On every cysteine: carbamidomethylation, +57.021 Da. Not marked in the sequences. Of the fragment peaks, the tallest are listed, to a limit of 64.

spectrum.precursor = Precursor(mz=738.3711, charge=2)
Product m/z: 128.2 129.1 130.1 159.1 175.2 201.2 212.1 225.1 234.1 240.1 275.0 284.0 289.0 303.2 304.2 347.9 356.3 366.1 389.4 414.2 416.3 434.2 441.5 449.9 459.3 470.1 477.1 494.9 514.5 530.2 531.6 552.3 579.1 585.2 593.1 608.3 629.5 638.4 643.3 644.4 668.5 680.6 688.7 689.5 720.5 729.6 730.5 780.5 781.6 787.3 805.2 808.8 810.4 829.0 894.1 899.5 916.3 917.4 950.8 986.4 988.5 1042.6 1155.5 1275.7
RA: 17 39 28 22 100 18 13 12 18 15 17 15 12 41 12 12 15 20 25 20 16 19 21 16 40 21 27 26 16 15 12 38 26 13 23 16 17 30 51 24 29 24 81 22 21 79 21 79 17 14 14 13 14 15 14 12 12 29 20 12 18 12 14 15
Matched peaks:
  175.2 y1
  201.2 b2
  240.1 b3-H2O
  303.2 y2
  416.3 y3
  459.3 y7(2+)
  494.9 y8(2+)
  552.3 y9(2+)
  638.4 y11(2+)
  643.3 y5
  644.4 y5 iso1
  688.7 y12(2+)
  729.6 prec-H2O(2+)
  780.5 y6
  781.6 y6 iso1
  917.4 y7
  988.5 y8
  1155.5 b11-H2O
  1275.7 y11
Call: VTGDDAHHNLLQR - 99%
Mods: none
Molecular formula: C61H98N22O21
Theoretical neutral mass: 1474.7277 Da
Explained intensity: 47%
Cleavages seen: 10 of 12
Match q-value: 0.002
Species: Mycolicibacterium smegmatis
Neutral mass: 1474.728 Da

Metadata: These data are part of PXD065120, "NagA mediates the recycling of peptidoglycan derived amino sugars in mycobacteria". The analysed material came from Mycolicibacterium smegmatis. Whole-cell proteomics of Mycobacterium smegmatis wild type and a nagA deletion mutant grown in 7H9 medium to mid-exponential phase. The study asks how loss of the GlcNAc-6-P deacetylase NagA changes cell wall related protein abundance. Sample details: material: whole cells; medium: Middlebrook 7H9; time: mid-exponential phase (OD600 0.8); genotype: nagA deletion mutant. enzyme=trypsin. Acquired on Orbitrap Fusion. Expect fragment mass errors of up to 0.5 m/z.